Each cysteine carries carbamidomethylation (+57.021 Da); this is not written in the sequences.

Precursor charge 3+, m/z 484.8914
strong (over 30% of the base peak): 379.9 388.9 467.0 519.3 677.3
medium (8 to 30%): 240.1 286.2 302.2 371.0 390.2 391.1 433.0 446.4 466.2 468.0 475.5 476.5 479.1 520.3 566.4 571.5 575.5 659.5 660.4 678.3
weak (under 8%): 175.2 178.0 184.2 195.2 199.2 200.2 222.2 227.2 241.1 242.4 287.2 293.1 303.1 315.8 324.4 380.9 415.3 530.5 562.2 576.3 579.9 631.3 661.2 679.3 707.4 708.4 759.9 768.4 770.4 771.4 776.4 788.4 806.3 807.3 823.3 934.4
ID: (+27.99)-FKEEDEKESQR
Confidence: 90%
Modifications: formylation on the N-terminus
Elemental formula: C60H93N17O25
Calculated monoisotopic mass: 1451.6529 Da
Matched intensity: 63%
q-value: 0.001
Labelled peaks: y_6-H2O^2 379.9, y_6^2 388.9, b_5 677.3, y_4 519.3, y_3 390.2, y_9^2 575.5, b_5+i 678.3, b_2-H2O or y_2-NH3 286.2, precursor-H2O^3 479.1, y_4+i 520.3, b_3 433.0, y_3+i 391.1, y_7^2 446.4, y_5^2 324.4, b_3-H2O 415.3, b_4 562.2, y_1 175.2, b_6-H2O 788.4, b_6 806.3, b_7 934.4, b_6+i 807.3, y_6 776.4

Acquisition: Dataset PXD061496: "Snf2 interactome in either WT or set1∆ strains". The analysed material came from Saccharomyces cerevisiae. Sample conditions: material: Snf2-GFP affinity purification; extract: GFP nanobody pull-down, in-gel trypsin digest. Peptides were generated by digestion with trypsin. Note that the instrument was Orbitrap Fusion. The fragment scans are low resolution (about ±0.5 m/z).